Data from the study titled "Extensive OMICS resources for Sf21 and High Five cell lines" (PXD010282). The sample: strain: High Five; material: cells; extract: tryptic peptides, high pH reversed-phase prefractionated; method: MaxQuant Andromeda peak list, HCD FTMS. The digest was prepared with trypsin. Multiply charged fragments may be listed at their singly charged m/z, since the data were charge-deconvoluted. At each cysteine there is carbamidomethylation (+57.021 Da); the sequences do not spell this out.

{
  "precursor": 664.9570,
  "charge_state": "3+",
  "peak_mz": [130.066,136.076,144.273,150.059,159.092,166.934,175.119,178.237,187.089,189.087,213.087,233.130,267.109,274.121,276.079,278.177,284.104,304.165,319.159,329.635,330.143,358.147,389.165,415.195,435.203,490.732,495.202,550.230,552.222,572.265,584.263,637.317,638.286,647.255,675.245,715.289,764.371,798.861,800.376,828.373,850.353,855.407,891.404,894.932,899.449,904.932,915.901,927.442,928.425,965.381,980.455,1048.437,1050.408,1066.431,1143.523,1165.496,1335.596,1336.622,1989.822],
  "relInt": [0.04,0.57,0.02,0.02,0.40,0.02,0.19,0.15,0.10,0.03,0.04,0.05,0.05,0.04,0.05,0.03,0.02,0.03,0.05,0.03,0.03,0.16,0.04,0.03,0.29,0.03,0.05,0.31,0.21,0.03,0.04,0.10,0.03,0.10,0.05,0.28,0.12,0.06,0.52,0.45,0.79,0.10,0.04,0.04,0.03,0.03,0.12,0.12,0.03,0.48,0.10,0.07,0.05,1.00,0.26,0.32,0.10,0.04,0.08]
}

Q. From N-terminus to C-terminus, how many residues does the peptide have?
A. Residue count: 16.

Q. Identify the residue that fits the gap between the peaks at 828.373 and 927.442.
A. The gap amounts to 99.069; the matching residue is valine (V) at residue mass 99.068.

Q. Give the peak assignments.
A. 175.12 y1 +R | 304.17 y2 +E | 435.20 y3 +M | 550.23 y4 +D | 850.35 y6 +WN | 965.38 y7 +D | 1066.43 y8 +T | 1165.50 y9 +V | 1335.60 y11 +GI | 329.64 b5^2 | 715.29 b6 +G | 358.15 b6^2 | 828.37 b7 +I | 927.44 b8 +V | 1143.52 b10 +TD | 572.27 b10^2 | 267.11 y4-17^2 | 233.13 a2 | 800.38 a7 | 899.45 a8 | 495.20 internal PMEH | 552.22 internal PMEHG | 136.08 imm. Y | 159.09 imm. W

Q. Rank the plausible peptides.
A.
1) YPMEHGIVTDWNDMER (confidence 99%)